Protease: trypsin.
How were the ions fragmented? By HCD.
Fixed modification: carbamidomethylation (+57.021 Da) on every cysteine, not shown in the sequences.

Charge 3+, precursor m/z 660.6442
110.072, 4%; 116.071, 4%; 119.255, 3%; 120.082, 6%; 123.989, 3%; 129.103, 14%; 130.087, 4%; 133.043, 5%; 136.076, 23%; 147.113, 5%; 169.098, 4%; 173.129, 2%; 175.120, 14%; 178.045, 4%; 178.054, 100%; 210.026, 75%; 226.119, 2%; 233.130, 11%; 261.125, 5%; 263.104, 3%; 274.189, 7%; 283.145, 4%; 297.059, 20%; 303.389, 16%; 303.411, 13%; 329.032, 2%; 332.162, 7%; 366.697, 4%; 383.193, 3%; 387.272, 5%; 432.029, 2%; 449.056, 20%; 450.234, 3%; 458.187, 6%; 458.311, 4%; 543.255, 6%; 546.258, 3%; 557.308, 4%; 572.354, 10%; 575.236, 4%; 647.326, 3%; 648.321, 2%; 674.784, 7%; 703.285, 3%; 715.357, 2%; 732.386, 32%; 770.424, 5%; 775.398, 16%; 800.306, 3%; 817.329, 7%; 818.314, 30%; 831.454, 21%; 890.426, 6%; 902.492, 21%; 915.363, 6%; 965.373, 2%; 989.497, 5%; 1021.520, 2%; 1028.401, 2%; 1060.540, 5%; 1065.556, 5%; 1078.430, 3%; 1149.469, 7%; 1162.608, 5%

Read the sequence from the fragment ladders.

With a charge of 3+, the precursor at m/z 660.6442 amounts to 1978.911 Da as a neutral molecule.

y ions read from the C-terminal end; the starting point is water plus a proton (19.018):
y1 175.120: +156.102 = R
y2 274.189: +99.069 = V
y3 387.272: +113.083 = L/I
y4 458.311: +71.039 = A
y5 572.354: +114.043 = N
y6 732.386: +160.032 = C(+57.02)
y7 831.454: +99.068 = V
y8 902.492: +71.038 = A
y9 1065.556: +163.064 = Y
y10 1162.608: +97.052 = P
Interval from the last y ion to the full peptide (MH+): 817.31 = a gap that this step does not resolve

b ladder, read from the N-terminal end, beginning with a proton (1.007):
b(n) 543.255: +542.248 = a gap that this step does not resolve
b(n) 703.285: +160.030 = C(+57.02)
b(n) 818.314: +115.029 = D
b(n) 915.363: +97.049 = P
b(n) 1078.430: +163.067 = Y
b(n) 1149.469: +71.039 = A

Together the steps give (542.248 Da)CDPYAVCNALVR, with each open stretch written as its mass. Mass does not tell L from I, so L stands for either.

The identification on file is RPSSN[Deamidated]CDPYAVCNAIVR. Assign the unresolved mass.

RPSSN[Deamidated] accounts for the 542.248 gap (calc. 542.245).
Total: 1978.899 Da calculated, 1978.911 Da from the precursor.

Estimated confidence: 95%
Matched peaks: imm. C(cam) (133.04) | imm. Y (136.08) | y1 (175.12) | y2 (274.19) | int PYA (332.16) | y6++ (366.70) | y3 (387.27) | b8++ (458.19) | y4 (458.31) | b5 (543.26) | y5 (572.35) | b10++ (575.24) | b6 (703.29) | y6-NH3 (715.36) | y6 (732.39) | b7-H2O (800.31) | b7 (818.31) | y7 (831.45) | y8 (902.49) | b8 (915.36) | y9 (1065.56) | b9 (1078.43) | b10 (1149.47) | y10 (1162.61)